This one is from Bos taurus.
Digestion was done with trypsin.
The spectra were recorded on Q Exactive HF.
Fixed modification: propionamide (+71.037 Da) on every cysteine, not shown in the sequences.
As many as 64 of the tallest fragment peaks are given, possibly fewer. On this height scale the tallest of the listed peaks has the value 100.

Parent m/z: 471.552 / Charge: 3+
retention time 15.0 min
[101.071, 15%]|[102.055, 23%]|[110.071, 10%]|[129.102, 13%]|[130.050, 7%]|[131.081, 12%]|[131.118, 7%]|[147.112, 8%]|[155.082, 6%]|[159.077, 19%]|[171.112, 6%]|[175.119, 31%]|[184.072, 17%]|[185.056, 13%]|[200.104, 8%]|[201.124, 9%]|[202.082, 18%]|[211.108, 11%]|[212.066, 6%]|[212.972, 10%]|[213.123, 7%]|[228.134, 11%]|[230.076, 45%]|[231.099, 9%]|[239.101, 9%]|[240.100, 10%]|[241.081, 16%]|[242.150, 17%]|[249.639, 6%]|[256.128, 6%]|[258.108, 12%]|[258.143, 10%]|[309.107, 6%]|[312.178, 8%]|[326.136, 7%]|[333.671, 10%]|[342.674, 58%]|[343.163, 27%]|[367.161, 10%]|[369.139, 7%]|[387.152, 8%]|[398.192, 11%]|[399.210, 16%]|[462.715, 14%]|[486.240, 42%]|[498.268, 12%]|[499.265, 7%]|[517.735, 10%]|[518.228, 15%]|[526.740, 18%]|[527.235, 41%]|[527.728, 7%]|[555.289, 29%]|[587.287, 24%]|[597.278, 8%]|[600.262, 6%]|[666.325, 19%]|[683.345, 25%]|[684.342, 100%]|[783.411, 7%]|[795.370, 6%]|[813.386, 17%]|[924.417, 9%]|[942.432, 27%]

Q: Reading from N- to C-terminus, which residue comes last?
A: Arginine (R).

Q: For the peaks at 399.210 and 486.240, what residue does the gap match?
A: The gap is 87.030, which matches serine (S), residue mass 87.032.

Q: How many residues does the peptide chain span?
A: A total of 12 residues.

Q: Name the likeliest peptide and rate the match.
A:
1. NDLQEEPTSSHR, probability 99%

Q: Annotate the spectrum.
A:
101.071 immonium Q
102.055 immonium E
110.071 immonium H
175.119 y_1
202.082 a_2
212.066 b_2-H2O
230.076 b_2
240.100 internal QE-H2O
242.150 internal LQ
258.108 internal QE
312.178 y_2
326.136 b_3-NH3
333.671 y_6-H2O++
342.674 y_6++
343.163 b_3
369.139 internal QEE-H2O
387.152 internal QEE
398.192 y_7-H2O++
399.210 y_3
462.715 y_8-H2O++
486.240 y_4
526.740 y_9-H2O++
527.235 y_9-NH3++
587.287 y_5
600.262 b_5
666.325 y_6-H2O
684.342 y_6
795.370 y_7-H2O
813.386 y_7
924.417 y_8-H2O
942.432 y_8

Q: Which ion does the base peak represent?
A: The signal at m/z 684.342 is annotated y_6: the last 6 residues (PTSSHR), charge 1+.

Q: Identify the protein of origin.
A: Leucine-rich PPR motif-containing protein, mitochondrial (LRPPRC, A0AAA9SR44), residues 67 to 78.

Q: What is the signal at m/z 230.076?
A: The peak at m/z 230.076 comes from b_2, that is, the first 2 residues (ND), charge 1+.

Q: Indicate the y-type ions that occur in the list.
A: y1, y2, y3, y4, y5, y6, y7 and y8.